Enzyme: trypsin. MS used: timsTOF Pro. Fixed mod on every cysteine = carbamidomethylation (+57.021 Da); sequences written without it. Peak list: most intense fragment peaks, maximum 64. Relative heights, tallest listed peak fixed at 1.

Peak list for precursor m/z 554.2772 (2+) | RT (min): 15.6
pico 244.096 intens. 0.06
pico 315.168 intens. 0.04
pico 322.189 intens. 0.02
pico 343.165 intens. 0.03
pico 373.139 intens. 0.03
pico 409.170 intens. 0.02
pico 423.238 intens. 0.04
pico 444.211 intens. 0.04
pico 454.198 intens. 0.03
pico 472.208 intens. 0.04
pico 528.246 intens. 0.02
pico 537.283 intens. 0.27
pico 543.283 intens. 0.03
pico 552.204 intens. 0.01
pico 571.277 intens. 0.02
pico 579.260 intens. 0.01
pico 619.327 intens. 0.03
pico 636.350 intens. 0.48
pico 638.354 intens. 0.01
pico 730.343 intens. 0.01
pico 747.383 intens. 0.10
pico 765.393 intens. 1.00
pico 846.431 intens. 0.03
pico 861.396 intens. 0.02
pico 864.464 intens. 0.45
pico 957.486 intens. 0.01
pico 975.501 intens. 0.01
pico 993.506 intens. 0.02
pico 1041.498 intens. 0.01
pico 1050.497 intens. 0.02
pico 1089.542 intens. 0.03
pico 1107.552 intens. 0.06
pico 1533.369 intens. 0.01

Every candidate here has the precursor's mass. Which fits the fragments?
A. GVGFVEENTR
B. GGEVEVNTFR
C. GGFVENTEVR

Select B (GGEVEVNTFR).

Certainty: near certain
Fragment matches:
322.19,y2+ +FR
423.24,y3+ +T
537.28,y4+ +N
636.35,y5+ +V
765.39,y6+ +E
864.46,y7+ +V
993.51,y8+ +E
244.10,b3+ +GGE
343.17,b4+ +V
472.21,b5+ +E
571.28,b6+ +V
619.33,y5-NH3+
747.38,y6-H2O+
975.50,y8-H2O+
454.20,b5-H2O+
315.17,a4+
444.21,a5+
543.28,a6+
1107.55,prec+